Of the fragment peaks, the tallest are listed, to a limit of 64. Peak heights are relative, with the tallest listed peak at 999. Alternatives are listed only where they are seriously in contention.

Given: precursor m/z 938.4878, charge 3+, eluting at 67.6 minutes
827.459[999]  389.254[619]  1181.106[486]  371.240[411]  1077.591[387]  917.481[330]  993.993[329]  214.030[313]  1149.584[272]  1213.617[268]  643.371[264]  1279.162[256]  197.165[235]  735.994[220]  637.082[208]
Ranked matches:
* KFLPAADAM[Oxidation]LEM[Oxidation]IC[Carbamidomethyl]IHLPSPVTAQK | tentative
Measured neutral mass: 2812.442 Da
Identified fragments: {"371.240": "b3-H2O", "389.254": "b3", "643.371": "y6", "827.459": "y8", "993.993": "b17 2+", "1077.591": "y10"}

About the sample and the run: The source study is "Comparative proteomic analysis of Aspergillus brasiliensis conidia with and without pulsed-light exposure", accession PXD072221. Organism(s): Aspergillus brasiliensis CBS 101740. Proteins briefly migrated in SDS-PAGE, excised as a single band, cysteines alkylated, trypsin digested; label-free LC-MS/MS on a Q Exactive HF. Sample details: strain: CBS 101740; material: conidia; treatment: untreated control; dose: 0 J/cm2. For digestion, trypsin was used. Data were collected on Q Exactive HF.